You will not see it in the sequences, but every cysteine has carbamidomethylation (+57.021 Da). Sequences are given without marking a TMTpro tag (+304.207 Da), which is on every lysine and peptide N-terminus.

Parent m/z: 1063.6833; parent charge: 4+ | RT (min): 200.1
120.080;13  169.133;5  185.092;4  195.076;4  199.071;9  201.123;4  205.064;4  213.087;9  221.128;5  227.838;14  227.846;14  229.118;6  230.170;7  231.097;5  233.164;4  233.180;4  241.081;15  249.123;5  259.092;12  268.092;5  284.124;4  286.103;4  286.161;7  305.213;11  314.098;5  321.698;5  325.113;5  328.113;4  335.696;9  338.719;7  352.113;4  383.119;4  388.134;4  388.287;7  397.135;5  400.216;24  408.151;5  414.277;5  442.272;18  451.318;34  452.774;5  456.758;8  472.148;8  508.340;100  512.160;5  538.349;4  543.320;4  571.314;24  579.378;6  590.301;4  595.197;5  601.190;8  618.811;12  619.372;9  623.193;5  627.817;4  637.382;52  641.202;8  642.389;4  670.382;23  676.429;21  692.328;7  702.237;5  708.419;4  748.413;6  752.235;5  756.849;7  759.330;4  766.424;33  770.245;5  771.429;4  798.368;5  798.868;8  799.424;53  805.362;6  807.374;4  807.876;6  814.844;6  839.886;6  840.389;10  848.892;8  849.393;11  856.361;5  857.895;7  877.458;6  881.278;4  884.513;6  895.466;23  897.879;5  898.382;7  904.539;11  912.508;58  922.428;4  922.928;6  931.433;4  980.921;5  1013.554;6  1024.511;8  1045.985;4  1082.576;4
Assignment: HEVEITS[Phospho]DGM[Oxidation]ET[Phospho]TFIDS[Phospho]VEDSESEEEEEGK
Estimated confidence: outside chance
Other candidates: HEVEITS[Phospho]DGM[Oxidation]ET[Phospho]TFIDSVEDS[Phospho]ESEEEEEGK [outside chance]; HEVEITS[Phospho]DGM[Oxidation]ET[Phospho]T[Phospho]FIDSVEDSESEEEEEGK [outside chance]; HEVEITS[Phospho]DGM[Oxidation]ET[Phospho]TFIDSVEDSES[Phospho]EEEEEGK [outside chance]
Precursor neutral mass: 4250.704 Da
Fragment assignments (best match):
| m/z | ion |
|---|---|
| 120.080 | immonium F |
| 201.123 | internal-EV-CO |
| 205.064 | internal-GM[Oxidation] |
| 221.128 | internal-TF-CO |
| 229.118 | internal-EV |
| 231.097 | internal-EE-CO |
| 241.081 | internal-EE-H2O |
| 249.123 | internal-TF |
| 259.092 | internal-EE |
| 286.161 | b2 2+ |
| 305.213 | whole tag |
| 335.696 | b3 2+ |
| 388.134 | internal-EEE |
| 400.216 | b4 2+ |
| 414.277 | a1 |
| 442.272 | b1 |
| 451.318 | y1 |
| 456.758 | b5 2+ |
| 508.340 | y2 |
| 543.320 | a2 |
| 571.314 | b2 |
| 619.372 | y3-H2O |
| 627.817 | b9-H3PO4 2+ |
| 637.382 | y3 |
| 642.389 | a3 |
| 670.382 | b3 |
| 748.413 | y4-H2O |
| 766.424 | y4 |
| 771.429 | a4 |
| 799.424 | b4 |
| 814.844 | b11 2+ |
| 856.361 | b12-H3PO4 2+ |
| 877.458 | y5-H2O |
| 884.513 | a5 |
| 895.466 | y5 |
| 912.508 | b5 |
| 1013.554 | b6 |
| 1024.511 | y6 |
| 1082.576 | b7-H3PO4 |

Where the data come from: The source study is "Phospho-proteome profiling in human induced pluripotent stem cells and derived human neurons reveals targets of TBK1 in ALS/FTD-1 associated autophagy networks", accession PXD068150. Organism: Homo sapiens. Sample conditions: method: TMTpro 18-plex, Orbitrap HCD MS2. Proteins were subjected to digestion with trypsin. Fragmentation: HCD.